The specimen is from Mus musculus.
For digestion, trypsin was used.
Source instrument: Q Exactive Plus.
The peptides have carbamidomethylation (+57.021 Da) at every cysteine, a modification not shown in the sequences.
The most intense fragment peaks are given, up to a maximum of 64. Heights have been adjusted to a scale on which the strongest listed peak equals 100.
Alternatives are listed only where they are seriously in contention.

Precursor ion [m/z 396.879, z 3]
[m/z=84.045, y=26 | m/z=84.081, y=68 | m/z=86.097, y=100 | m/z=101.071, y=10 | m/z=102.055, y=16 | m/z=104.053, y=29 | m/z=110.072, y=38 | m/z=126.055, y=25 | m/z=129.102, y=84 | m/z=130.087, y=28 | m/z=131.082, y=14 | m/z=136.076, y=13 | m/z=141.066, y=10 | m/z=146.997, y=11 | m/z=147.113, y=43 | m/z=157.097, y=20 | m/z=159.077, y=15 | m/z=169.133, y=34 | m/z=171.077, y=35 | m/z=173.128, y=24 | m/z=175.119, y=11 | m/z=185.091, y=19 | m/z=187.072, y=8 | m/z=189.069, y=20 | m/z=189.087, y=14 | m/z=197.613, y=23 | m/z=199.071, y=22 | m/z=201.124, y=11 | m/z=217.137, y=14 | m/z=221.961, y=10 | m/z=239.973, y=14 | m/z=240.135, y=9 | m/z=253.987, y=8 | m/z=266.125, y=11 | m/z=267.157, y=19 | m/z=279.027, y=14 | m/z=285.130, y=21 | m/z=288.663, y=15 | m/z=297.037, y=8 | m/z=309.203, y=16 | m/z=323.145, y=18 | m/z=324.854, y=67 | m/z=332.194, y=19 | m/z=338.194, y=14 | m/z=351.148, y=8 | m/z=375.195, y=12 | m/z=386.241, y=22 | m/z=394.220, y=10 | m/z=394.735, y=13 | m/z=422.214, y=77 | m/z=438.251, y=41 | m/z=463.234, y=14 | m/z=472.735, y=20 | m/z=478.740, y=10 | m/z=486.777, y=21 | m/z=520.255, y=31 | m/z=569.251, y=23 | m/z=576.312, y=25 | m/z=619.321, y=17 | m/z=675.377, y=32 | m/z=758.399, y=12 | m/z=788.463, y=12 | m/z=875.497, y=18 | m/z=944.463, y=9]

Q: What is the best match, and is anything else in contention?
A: ESPSLVSREGK
ID confidence: 99%
Other contenders: none found

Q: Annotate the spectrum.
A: {"Imm-E-H2O": 84.045, "Imm-K-NH3": 84.081, "Imm-L/I": 86.097, "a1": 102.055, "y1-H2O": 129.102, "y1-NH3": 130.087, "y1": 147.113, "a2": 189.087, "b2-H2O": 199.071, "y5++": 288.663, "y9+++": 324.854, "y6++": 338.194, "y7++": 394.735, "y8++": 438.251, "y9++": 486.777, "y5": 576.312, "y6": 675.377, "y7": 788.463, "y8": 875.497}